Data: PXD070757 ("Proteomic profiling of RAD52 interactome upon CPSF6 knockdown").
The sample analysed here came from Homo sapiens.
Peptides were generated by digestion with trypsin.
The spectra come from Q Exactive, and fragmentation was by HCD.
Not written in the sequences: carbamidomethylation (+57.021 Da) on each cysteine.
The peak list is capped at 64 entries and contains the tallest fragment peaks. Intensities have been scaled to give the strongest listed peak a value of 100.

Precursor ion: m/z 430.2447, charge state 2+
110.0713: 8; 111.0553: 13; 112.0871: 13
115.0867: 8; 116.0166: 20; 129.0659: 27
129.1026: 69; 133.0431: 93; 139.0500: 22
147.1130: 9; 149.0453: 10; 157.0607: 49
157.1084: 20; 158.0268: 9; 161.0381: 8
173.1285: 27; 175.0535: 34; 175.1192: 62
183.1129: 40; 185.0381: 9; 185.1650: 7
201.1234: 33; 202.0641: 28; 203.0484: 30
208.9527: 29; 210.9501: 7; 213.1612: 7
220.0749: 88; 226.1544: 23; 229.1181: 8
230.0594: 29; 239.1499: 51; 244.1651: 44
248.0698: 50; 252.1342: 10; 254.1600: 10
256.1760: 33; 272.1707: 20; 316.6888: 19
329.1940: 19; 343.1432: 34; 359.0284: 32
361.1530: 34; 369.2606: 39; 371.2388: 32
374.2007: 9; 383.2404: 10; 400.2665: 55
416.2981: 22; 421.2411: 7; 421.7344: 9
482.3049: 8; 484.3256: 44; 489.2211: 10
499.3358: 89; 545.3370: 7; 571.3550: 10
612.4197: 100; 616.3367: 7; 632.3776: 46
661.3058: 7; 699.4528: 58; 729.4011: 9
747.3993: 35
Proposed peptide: CSLVRPK
Match probability: 0.99
Explained intensity: 48%
Cleavages seen: 6 of 6
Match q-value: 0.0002
From protein: DNA replication licensing factor MCM3 (MCM3, P25205)
Residues: 134-140
Protein's organism: Homo sapiens
Order not fixed by the main ion series: none
What each peak is: 112.0871 imm R-NH3, 129.1026 y(1)-H2O, 133.0431 a(1), 147.1130 y(1), 220.0749 a(2), 226.1544 y(2)-H2O, 230.0594 b(2)-H2O, 244.1651 y(2), 248.0698 b(2), 343.1432 b(3)-H2O, 361.1530 b(3), 369.2606 int(LVR), 383.2404 y(3)-NH3, 400.2665 y(3), 421.2411 p-H2O++, 421.7344 p-NH3++, 482.3049 y(4)-NH3, 499.3358 y(4), 612.4197 y(5), 699.4528 y(6)